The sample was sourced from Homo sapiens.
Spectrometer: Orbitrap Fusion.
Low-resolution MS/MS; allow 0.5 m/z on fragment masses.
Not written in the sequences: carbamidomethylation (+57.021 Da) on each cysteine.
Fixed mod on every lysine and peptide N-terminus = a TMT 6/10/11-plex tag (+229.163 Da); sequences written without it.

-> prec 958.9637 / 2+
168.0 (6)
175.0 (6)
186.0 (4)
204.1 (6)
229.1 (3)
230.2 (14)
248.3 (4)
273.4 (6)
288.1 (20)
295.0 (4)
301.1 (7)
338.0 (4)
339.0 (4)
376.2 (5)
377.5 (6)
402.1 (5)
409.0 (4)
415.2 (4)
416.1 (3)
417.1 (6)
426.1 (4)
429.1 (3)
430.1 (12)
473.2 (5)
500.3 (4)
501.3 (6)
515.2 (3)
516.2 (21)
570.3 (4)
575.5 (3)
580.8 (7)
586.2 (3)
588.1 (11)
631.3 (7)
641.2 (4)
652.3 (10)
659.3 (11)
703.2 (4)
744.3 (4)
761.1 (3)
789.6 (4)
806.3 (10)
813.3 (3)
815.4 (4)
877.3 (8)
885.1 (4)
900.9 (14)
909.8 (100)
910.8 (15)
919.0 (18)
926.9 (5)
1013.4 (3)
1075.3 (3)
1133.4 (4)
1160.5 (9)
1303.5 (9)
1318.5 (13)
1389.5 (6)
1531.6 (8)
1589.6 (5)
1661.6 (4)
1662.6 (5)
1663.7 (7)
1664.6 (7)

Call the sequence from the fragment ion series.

The neutral mass is 1915.913 Da for the 2+ precursor at m/z 958.9637.

y fragments, read from the C-terminus, starting with one water and one proton (19.018):
y1 175.0: +156.0 = R
y2 288.1: +113.1 = L/I
y3 417.1: +129.0 = E
y4 516.2: +99.1 = V
The whole peptide (MH+) lies 1400.7 above the last y ion, matching a gap, left open

From the N-terminus, the b series, with one proton (1.007) as its origin:
b1 301.1: +300.1 = A with the terminal +229.16
b2 430.1: +129.0 = E
b3 501.3: +71.2 = A
b4 588.1: +86.8 = S
b5 659.3: +71.2 = A
b6 806.3: +147.0 = F
b7 877.3: +71.0 = A

Given the precursor mass, the b ion at 877.3 and the y ion at 516.2 break bonds that are 524.4 apart: a gap, left open

Result: AEASAFA<524.4>VELR, incomplete where a mass is shown. L is written for L/I.

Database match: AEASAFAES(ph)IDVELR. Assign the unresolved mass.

- ES(ph)ID: calculated 524.152, observed 524.4
Whole peptide: calculated 1915.913 Da, measured 1915.913.

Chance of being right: 99%
Peak annotations: 175.0 y1; 288.1 y2; 301.1 b1; 402.1 a2; 417.1 y3; 430.1 b2; 473.2 a3; 501.3 b3; 516.2 y4; 570.3 b4-H2O; 580.8 y10-H3PO4(2+); 588.1 b4; 641.2 b5-H2O; 659.3 b5; 806.3 b6; 813.3 y7-H3PO4; 877.3 b7; 909.8 p-H3PO4(2+); 1013.4 y9-H3PO4; 1075.3 b9-H3PO4; 1160.5 y10-H3PO4; 1303.5 b11-H3PO4; 1318.5 y12-H3PO4; 1389.5 y13-H3PO4; 1531.6 b13-H3PO4